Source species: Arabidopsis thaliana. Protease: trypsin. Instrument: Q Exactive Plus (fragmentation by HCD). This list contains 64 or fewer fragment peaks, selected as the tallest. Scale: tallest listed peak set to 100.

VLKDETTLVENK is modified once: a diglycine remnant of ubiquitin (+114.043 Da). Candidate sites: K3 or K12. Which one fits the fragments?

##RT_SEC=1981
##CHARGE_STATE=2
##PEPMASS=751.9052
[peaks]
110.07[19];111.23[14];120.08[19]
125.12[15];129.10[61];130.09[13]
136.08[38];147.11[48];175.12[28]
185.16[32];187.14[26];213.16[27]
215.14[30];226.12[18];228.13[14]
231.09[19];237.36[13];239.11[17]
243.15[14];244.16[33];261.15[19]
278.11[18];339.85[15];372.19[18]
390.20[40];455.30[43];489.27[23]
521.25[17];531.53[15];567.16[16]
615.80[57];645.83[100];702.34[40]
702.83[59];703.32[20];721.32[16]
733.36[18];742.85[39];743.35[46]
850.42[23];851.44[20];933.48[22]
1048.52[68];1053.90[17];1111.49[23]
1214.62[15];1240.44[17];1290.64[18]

K3 is the modified position, so the peptide reads VLK(gg)DETTLVENK. Ion(s) y1 at 147.11, b3 at 455.30 and y9 at 1048.52: match for K3, no match for K12.

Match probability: 0.99
Fragment matches:
y1-H2O	129.10
y1-NH3	130.09
y1	147.11
a2	185.16
b2	213.16
y2-H2O	243.15
y2	261.15
y3-H2O	372.19
y3	390.20
b3	455.30
y4	489.27
y10^2+	645.83
y8	933.48
y9	1048.52
y10	1290.64